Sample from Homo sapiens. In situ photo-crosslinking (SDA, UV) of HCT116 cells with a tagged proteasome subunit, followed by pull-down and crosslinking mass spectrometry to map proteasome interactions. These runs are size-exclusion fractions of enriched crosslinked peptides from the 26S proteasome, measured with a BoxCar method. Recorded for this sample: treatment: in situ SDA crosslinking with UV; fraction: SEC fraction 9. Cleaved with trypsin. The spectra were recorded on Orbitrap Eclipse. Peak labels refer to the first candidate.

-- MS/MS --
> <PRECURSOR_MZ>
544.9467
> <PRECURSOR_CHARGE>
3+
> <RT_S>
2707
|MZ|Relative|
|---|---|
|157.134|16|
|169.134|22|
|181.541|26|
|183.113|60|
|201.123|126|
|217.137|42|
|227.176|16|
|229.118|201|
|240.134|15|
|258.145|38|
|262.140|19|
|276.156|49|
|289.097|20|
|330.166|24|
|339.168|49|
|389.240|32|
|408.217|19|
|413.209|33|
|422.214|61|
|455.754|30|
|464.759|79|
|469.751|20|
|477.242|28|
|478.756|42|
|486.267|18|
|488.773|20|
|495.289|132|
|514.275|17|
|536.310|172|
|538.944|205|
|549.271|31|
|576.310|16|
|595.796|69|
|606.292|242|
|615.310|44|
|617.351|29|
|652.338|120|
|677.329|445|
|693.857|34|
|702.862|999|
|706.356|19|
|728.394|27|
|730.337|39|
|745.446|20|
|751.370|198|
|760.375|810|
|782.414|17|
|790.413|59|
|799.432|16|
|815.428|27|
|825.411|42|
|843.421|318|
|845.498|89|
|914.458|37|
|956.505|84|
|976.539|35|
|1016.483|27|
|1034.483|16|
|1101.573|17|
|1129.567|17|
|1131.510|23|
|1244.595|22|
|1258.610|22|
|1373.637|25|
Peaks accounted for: 276.156 is y2, 389.240 is y3, 549.271 is y4, 606.292 is y5, 677.329 is y6, 339.168 is y6²⁺, 790.413 is y7, 1034.483 is y9, 595.796 is y10²⁺, 652.338 is y11²⁺, 702.862 is y12²⁺, 760.375 is y13²⁺, 229.118 is b2, 330.166 is b3, 843.421 is b7, 422.214 is b7²⁺, 956.505 is b8, 478.756 is b8²⁺, 514.275 is b9²⁺, 1244.595 is b11, 258.145 is y2-H2O, 693.857 is y12-H2O²⁺, 751.370 is y13-H2O²⁺, 825.411 is b7-H2O, 413.209 is b7-H2O²⁺, 469.751 is b8-H2O²⁺, 201.123 is a2, 815.428 is a7, 538.944 is precursor-H2O³⁺, 289.097 is int. AGC(+57.02), 486.267 is int. DTIR
Interpretation: LDTIRDEIAGC(+57.02)IEK (0.99)
Modifications: carbamidomethylation on C11 | Calculated monoisotopic mass: 1631.8189 Da | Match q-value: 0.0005 | Observed mass: 1631.818 Da | Peptide ends: one end was not made by the enzyme